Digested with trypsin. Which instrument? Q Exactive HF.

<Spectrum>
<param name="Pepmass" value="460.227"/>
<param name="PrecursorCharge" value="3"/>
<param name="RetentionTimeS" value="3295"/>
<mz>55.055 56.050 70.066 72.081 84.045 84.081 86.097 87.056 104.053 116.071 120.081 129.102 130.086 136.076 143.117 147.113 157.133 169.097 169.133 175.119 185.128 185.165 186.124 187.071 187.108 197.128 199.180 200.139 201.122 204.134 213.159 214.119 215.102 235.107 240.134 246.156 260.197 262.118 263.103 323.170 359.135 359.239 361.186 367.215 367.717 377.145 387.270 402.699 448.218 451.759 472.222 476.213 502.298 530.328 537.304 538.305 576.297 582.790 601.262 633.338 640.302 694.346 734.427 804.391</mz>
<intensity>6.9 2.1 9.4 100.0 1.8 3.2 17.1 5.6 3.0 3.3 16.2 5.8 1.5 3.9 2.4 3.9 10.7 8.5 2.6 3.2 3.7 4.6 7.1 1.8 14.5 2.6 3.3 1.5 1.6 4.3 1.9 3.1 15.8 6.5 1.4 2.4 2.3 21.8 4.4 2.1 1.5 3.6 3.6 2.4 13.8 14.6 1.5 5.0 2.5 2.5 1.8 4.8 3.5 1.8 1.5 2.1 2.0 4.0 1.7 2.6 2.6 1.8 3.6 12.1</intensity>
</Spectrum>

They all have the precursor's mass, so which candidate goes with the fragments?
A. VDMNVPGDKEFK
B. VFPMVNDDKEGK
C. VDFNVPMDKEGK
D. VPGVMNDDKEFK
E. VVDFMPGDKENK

Answer: C
Matched b and y ions stand at 4 for A, 4 for B, 9 for C, 4 for D and 2 for E.

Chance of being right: 0.99
Matched peaks:
imm P: 70.07
imm V: 72.08
imm E-H2O: 84.05
imm K-NH3: 84.08
imm N: 87.06
imm M: 104.05
imm F: 120.08
y1-H2O: 129.10
y1-NH3: 130.09
y1: 147.11
internal VP-CO: 169.13
y2-H2O: 186.12
internal EG: 187.07
a2: 187.11
internal VP: 197.13
y2: 204.13
internal NV: 214.12
b2: 215.10
internal DF-CO: 235.11
internal FN: 262.12
internal DF: 263.10
internal FNV: 361.19
internal DFN: 377.15
y7 2+: 402.70
a4: 448.22
internal PMDK: 472.22
b4: 476.21
y5: 576.30
y10 2+: 582.79
internal PMDKE: 601.26
y11 2+: 640.30
y7: 804.39